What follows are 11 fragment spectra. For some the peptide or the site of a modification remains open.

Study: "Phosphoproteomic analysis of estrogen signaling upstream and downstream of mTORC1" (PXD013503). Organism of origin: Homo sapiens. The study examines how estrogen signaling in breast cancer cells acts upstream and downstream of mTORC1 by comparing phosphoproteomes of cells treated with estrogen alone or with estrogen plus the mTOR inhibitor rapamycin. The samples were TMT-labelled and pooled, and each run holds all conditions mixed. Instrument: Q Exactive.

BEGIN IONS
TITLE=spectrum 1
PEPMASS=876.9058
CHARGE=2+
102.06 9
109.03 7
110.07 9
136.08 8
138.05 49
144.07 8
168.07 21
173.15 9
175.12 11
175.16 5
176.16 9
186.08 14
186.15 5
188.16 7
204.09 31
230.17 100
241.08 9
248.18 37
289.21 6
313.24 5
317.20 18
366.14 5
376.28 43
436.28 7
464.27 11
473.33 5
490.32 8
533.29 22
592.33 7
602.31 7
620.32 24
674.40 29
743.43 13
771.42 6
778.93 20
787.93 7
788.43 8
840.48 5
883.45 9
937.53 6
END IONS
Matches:
1. [TMT6plex]-SFS[Phospho]SPPS[Phospho]PSNK[TMT6plex]	toss-up, 60%
2. [TMT6plex]-SFSS[Phospho]PPS[Phospho]PSNK[TMT6plex]	toss-up, 40%
The site of the modification is ambiguous.
Precursor neutral mass: 1751.797 Da
Explained peaks under the best match: y1 = 376.28; y2 = 490.32; y4 = 674.40; b1 = 317.20; b2 = 464.27; y5-98 = 743.43; y6-98 = 840.48; y7-98 = 937.53; b3-98 = 533.29; b4-98 = 620.32; a1 = 289.21; a2 = 436.28; tag ion = 230.17

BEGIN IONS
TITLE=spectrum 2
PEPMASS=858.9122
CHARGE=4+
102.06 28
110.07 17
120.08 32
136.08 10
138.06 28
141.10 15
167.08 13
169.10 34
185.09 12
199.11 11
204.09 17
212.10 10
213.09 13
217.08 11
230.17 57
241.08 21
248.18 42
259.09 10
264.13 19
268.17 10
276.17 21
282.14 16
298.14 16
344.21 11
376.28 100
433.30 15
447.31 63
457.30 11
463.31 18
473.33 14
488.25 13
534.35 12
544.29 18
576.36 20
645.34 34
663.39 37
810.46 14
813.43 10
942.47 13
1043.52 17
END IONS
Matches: not identified
Precursor neutral mass: 3431.620 Da

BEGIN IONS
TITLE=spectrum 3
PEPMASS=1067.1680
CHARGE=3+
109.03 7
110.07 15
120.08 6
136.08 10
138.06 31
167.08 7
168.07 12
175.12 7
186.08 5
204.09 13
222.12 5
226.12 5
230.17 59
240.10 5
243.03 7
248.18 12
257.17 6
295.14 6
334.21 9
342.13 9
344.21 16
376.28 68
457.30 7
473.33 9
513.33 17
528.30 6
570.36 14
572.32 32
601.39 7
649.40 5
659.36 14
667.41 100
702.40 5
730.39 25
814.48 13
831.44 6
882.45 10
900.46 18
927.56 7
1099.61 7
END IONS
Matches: not identified
Precursor neutral mass: 3198.482 Da

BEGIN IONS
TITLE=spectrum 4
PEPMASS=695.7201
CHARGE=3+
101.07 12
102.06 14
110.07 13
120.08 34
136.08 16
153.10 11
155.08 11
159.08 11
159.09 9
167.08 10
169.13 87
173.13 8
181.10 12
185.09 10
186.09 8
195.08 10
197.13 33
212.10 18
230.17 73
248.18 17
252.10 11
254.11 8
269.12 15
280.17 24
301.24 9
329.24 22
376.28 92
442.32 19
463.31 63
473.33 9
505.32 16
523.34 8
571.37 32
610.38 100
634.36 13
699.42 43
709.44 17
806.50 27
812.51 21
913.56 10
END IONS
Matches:
1. [TMT6plex]-VLEQLTGQT[Phospho]PVFSK[TMT6plex]	very likely, 95%
Mods: a TMT 6/10/11-plex tag on the N-terminus, phosphorylation on T9 and a TMT 6/10/11-plex tag on K14
Bond coverage: 11 of 13
Precursor neutral mass: 2084.138 Da
Residues the ladder does not order: G7-T9
Explained peaks: y1 = 376.28; y2 = 463.31; y3 = 610.38; y4 = 709.44; y5 = 806.50; b1 = 329.24; b2 = 442.32; b3 = 571.37; b4 = 699.42; b5 = 812.51; b6 = 913.56; a1 = 301.24; int(TG) = 159.08; int(PV-28) = 169.13; int(GQ) = 186.09; int(PV) = 197.13; immonium Q = 101.07; immonium E = 102.06; immonium F = 120.08; tag ion = 230.17

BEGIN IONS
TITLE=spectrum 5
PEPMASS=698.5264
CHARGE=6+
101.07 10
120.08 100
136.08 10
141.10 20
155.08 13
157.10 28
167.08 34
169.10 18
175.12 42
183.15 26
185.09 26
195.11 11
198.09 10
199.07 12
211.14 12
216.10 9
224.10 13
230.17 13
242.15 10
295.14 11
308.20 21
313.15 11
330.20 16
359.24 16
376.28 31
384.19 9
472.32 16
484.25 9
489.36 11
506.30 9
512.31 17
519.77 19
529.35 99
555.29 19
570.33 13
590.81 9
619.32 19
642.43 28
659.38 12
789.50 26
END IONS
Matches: no confident match
Precursor neutral mass: 4185.115 Da

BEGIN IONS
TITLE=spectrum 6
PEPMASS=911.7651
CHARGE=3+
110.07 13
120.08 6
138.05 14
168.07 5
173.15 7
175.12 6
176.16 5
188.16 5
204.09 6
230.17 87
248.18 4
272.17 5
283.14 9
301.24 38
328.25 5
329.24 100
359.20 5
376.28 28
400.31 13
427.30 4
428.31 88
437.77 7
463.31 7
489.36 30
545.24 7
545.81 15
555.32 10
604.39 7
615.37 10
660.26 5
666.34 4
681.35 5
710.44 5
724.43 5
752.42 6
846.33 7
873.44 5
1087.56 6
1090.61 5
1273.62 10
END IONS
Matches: no peptide assigned
Precursor neutral mass: 2732.273 Da

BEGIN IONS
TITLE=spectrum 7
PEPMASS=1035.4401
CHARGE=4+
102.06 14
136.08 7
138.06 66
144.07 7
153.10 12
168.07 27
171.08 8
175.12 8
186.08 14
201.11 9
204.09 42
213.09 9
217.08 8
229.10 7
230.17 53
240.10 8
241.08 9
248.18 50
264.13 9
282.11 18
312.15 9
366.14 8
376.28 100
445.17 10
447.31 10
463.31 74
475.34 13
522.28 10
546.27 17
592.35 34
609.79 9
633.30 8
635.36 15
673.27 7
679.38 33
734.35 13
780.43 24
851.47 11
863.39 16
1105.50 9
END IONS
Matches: no reliable match
Precursor neutral mass: 4137.731 Da

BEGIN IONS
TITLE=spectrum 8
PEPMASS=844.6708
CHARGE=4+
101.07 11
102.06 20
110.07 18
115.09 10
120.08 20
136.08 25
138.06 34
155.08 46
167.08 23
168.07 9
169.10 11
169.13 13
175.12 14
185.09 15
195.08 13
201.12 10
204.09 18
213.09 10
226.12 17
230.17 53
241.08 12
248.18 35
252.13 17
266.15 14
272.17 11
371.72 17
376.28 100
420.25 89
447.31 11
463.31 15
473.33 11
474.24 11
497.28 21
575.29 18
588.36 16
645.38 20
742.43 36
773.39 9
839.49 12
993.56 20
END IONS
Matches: not identified
Precursor neutral mass: 3374.654 Da

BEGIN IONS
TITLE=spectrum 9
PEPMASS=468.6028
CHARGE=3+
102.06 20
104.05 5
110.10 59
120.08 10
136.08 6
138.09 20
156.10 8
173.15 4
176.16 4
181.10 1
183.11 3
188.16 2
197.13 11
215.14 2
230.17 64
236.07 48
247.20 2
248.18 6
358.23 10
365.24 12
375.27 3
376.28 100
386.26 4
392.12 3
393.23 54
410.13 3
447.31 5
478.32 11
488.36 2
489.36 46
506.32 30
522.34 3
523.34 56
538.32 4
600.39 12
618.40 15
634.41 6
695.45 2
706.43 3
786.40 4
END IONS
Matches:
1. [TMT6plex]-YLLS[Phospho]EIK[TMT6plex]	likely, 65%
2. [TMT6plex]-YLLS[Phospho]ELK[TMT6plex]	long shot, 30%
Precursor neutral mass: 1402.787 Da
Explained peaks under the best match: y1 = 376.28; y2 = 489.36; y3 = 618.40; b1 = 393.23; b2 = 506.32; b4 = 786.40; y3-18 = 600.39; a1 = 365.24; a2 = 478.32; int(LS[Phospho]E-18) = 392.12; int(LS[Phospho]E) = 410.13; immonium E = 102.06; immonium Y = 136.08; tag ion = 230.17

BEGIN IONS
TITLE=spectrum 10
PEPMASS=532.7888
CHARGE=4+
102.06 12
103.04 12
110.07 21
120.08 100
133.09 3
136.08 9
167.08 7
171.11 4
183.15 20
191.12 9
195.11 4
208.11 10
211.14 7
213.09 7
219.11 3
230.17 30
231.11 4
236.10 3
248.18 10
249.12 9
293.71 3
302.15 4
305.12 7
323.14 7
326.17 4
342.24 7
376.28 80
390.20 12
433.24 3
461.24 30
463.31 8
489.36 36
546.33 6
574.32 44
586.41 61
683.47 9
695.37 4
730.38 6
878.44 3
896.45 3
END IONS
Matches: none found
Precursor neutral mass: 2127.126 Da

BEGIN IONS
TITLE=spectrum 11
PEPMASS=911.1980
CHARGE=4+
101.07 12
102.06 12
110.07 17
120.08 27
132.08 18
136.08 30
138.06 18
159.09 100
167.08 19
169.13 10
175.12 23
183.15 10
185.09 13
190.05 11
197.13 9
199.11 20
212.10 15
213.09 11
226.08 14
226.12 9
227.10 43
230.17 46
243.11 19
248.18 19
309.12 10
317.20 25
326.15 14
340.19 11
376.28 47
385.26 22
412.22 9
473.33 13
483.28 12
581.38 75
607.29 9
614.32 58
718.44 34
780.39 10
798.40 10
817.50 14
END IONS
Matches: unidentified
Precursor neutral mass: 3640.763 Da